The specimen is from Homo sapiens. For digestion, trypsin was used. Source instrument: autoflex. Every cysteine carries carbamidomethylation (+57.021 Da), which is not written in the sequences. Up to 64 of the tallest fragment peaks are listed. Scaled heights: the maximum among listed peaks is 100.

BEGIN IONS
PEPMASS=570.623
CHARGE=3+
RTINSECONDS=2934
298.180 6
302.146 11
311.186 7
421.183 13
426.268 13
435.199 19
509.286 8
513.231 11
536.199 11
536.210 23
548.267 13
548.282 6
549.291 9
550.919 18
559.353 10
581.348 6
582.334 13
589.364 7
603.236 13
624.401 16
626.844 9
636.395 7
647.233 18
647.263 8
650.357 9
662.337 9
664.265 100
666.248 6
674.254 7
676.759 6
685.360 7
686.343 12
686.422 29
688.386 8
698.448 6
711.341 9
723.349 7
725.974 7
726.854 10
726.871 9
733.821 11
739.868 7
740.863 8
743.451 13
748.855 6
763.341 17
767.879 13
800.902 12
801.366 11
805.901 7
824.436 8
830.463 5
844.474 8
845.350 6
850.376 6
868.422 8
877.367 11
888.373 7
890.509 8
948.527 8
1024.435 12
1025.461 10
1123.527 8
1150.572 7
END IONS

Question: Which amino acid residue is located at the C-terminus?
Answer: R (arginine).

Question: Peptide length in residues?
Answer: It has 15 residues.

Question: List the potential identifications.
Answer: FIKPTVFGGVQDDMR 99%

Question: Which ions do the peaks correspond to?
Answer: 421.183 [y3]; 426.268 [int(KPTV)]; 536.210 [y4]; 647.233 [y5-17]; 664.265 [y5]; 686.422 [b6]; 763.341 [y6]; 877.367 [y8]; 890.509 [b8]; 1024.435 [y9]; 1123.527 [y10]

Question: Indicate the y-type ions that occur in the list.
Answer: y3, y4, y5, y6, y8, y9 and y10.

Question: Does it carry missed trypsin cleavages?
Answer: Missed sites: 0.